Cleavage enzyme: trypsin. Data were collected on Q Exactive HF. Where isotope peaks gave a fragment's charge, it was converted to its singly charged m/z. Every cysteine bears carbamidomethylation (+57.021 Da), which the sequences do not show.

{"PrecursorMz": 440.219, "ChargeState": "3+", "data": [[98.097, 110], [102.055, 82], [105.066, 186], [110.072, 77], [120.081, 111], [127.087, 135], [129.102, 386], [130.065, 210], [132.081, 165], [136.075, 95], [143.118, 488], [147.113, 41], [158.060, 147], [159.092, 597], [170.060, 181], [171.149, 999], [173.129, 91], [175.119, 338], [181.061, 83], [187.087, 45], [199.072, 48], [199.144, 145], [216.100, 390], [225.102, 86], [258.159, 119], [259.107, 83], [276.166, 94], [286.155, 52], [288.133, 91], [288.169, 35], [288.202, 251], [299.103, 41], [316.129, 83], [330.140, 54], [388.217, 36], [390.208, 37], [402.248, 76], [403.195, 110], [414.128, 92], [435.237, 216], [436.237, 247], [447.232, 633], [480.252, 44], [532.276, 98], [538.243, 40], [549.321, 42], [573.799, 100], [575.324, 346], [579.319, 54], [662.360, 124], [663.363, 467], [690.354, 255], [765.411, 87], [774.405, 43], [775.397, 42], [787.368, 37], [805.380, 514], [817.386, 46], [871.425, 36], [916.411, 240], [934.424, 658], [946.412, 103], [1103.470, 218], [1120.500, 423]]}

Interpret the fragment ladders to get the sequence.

The precursor ion (m/z 440.219, charge 3+) has a neutral mass of 1317.635 Da.

y ladder from the C-terminus, baseline water + proton = 19.018:
y1 175.119: +156.101 = R
y2 276.166: +101.047 = T
y3 390.208: +114.042 = N
y4 447.232: +57.024 = G
y5 575.324: +128.092 = K
y6 690.354: +115.030 = D
y7 805.380: +115.026 = D
y8 934.424: +129.044 = E
y9 1120.500: +186.076 = W
Subtract the last y ion from the whole peptide (MH+): 198.14 = a gap consistent with V + V

From these steps alone: [198.14 Da]WEDDKGNTR.

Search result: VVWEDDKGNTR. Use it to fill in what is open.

VV accounts for the 198.14 gap (calc. 198.137).
Its calculated mass is 1317.631 Da, and the precursor gives 1317.635.

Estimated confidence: 99%
Labelled peaks:
ion	m/z
y1	175.119
y2	276.166
y3	390.208
y4	447.232
y5	575.324
y5++	288.169
y6	690.354
y7	805.380
y7++	403.195
y8	934.424
y9	1120.500
b2	199.144
y2-H2O	258.159
y7-H2O	787.368
y8-H2O	916.411
y9-NH3	1103.470
a2	171.149
int. NT	216.100
int. VW	286.155
int. WE-CO	288.133
int. WE	316.129
imm E	102.055
imm W	159.092